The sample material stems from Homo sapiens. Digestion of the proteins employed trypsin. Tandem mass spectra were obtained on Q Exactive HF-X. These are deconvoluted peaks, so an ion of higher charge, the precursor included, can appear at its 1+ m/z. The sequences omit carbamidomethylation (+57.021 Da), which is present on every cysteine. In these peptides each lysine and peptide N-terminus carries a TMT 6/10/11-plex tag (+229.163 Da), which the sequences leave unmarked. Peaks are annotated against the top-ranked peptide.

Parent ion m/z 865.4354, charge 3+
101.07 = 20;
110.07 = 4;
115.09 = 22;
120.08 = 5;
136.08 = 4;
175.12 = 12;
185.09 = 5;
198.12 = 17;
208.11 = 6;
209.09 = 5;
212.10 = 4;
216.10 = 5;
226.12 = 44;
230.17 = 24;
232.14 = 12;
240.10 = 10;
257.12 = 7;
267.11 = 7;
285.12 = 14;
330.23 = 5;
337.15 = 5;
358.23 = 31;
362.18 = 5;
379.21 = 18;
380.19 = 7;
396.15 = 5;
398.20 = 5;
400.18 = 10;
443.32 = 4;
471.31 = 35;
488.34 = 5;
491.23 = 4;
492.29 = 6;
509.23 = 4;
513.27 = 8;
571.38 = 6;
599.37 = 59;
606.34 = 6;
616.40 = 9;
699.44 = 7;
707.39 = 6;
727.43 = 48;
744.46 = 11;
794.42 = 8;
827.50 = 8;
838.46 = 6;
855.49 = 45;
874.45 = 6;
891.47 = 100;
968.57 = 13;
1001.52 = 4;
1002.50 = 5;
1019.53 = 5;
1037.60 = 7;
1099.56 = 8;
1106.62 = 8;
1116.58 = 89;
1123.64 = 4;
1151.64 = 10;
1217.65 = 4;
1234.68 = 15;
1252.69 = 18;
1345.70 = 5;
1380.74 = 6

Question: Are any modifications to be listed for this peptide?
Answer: Yes, modified as follows: phosphorylation on S7.

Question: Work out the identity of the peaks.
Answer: 175.12 (y1 +R); 232.14 (y2 +G); 379.21 (y3 +F); 492.29 (y4 +I); 606.34 (y5 +N); 707.39 (y6 +T); 794.42 (y7 +S); 891.47 (y8 +P); 1019.53 (y9 +Q); 1116.58 (y10 +P); 1345.70 (y12 +TQ); 358.23 (b1 +Q); 471.31 (b2 +L); 599.37 (b3 +Q); 727.43 (b4 +Q); 855.49 (b5 +Q); 968.57 (b6 +L); 362.18 (y3-NH3); 874.45 (y8-NH3); 1001.52 (y9-H2O); 1002.50 (y9-NH3); 1099.56 (y10-NH3); 838.46 (b5-NH3); 1037.60 (b7-H3PO4); 1151.64 (b8-H3PO4); 1252.69 (b9-H3PO4); 1380.74 (b10-H3PO4); 330.23 (a1); 443.32 (a2); 571.38 (a3); 699.44 (a4); 827.50 (a5); 185.09 (int PS); 198.12 (int QP-CO); 216.10 (int NT); 226.12 (int QP); 257.12 (int QQ); 400.18 (int PSTN); 513.27 (int PSTNI); 101.07 (imm. Q); 120.08 (imm. F); 230.17 (cleaved tag)

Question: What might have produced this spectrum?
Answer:
  QLQQQLS(ph)NTQPQPSTNIFGR (confidence 0.90)
  QLQQQLSNT(ph)QPQPSTNIFGR (confidence 0.05)

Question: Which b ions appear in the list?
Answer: b1, b2, b3, b4, b5 and b6.